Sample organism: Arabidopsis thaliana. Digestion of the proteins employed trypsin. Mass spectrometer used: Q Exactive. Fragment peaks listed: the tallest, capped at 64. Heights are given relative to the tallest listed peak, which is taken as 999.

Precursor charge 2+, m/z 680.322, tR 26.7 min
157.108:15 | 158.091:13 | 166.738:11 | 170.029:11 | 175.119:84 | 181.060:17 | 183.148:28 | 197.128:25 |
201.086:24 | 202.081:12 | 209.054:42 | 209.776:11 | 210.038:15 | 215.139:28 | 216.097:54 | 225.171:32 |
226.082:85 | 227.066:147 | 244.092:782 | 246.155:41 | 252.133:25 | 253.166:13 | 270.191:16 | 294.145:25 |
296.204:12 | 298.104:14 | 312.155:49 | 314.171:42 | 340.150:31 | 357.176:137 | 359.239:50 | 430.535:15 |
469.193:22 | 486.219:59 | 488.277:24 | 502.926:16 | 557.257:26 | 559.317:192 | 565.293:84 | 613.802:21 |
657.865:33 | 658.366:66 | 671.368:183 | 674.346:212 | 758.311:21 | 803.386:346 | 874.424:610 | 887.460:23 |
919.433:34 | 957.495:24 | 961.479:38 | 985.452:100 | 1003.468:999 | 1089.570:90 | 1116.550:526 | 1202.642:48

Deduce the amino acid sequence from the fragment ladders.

Precursor (2+) at m/z 680.322: neutral mass 1358.629 Da.

Series: y; read from: C-terminus; start: water plus a proton (19.018):
y1 175.119: +156.101 = R
y2 246.155: +71.036 = A
y3 359.239: +113.084 = L/I
y4 488.277: +129.038 = E
y5 559.317: +71.040 = A
y6 674.346: +115.029 = D
y7 803.386: +129.040 = E
y8 874.424: +71.038 = A
y9 1003.468: +129.044 = E
y10 1116.550: +113.082 = L/I
From the final y ion to the whole peptide (MH+): 243.09 = perhaps D + Q, or E + N, or G + W (order unknown)

With a proton (1.007) as the starting point, the b ladder from the N-terminus reads:
b2 244.092: +243.085 = perhaps D + Q, or E + N, or G + W (order unknown)
b3 357.176: +113.084 = L/I
b4 486.219: +129.043 = E
b5 557.257: +71.038 = A

These steps get as far as {243.085}LEAEDAELAR, leaving the gaps open. L stands for leucine or isoleucine, which have the same mass.

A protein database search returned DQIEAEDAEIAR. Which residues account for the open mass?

- DQ: calculated 243.086, observed 243.085
The peptide's calculated mass is 1358.631 Da.

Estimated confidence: firm, 99%
Peak identities: y9 1003.47, b2 244.09, y8 874.42, y10 1116.55, y7 803.39, y6 674.35, y5 559.32, b2-NH3 227.07, b3 357.18, y9-H2O 985.45, b2-H2O 226.08, y1 175.12, b4 486.22, a2 216.10, y3 359.24, int(IEA) 314.17, y2 246.16, b3-NH3 340.15, b5 557.26, int(EA) 201.09, y4 488.28, b4-NH3 469.19, y11-H2O(2+) 613.80, y1-H2O 157.11, y1-NH3 158.09